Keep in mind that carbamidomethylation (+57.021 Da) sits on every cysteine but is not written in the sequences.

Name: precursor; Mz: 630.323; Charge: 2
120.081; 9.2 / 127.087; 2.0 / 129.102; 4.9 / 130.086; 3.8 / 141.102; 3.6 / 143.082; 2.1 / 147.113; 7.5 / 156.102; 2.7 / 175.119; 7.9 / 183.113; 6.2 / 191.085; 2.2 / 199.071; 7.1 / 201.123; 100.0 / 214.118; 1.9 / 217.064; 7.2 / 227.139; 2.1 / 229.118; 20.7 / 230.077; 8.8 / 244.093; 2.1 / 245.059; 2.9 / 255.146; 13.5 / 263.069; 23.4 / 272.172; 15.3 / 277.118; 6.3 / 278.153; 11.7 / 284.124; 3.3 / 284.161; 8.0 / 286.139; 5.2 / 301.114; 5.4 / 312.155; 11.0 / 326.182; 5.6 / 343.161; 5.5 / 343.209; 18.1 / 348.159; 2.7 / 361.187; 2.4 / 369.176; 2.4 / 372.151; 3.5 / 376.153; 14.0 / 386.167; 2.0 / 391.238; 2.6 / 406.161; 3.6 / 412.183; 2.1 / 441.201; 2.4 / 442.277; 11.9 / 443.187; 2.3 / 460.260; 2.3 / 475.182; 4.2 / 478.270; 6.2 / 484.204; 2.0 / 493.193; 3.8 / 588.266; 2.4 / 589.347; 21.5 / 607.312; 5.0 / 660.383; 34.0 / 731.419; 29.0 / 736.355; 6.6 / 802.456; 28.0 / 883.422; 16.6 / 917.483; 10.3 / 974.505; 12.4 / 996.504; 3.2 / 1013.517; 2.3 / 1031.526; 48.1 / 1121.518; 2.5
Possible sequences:
  DLGGDAAAFVAPR (0.99)
Formula: C55H86N16O18 | Calculated monoisotopic mass: 1258.6306 Da | Cleavages seen: 11 of 12 | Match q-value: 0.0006 | Neutral mass: 1258.631 Da
Fragment annotation: 120.081: F immonium; 143.082: int. AA; 175.119: y(1); 201.123: a(2); 214.118: int. AAA; 229.118: b(2); 230.077: int. GGD; 244.093: int. GDA; 255.146: y(2)-NH3; 272.172: y(2); 286.139: b(3); 301.114: int. GGDA; 326.182: y(3)-NH3; 343.161: b(4); 343.209: y(3); 361.187: int. AAAF; 442.277: y(4); 589.347: y(5); 660.383: y(6); 731.419: y(7); 802.456: y(8); 917.483: y(9); 974.505: y(10); 1013.517: y(11)-H2O; 1031.526: y(11)

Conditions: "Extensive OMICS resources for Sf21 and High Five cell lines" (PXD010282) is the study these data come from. Species in the dataset: Spodoptera frugiperda and Trichoplusia ni. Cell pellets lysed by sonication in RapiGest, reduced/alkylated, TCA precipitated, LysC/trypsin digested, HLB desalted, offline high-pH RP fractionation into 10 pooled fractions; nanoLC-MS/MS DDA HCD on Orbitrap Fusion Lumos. Sample details: strain: Sf21; material: cells; extract: tryptic peptides, high pH reversed-phase prefractionated; method: MaxQuant Andromeda peak list, HCD FTMS. Digestion was done with trypsin. Where isotope peaks gave a fragment's charge, it was converted to its singly charged m/z.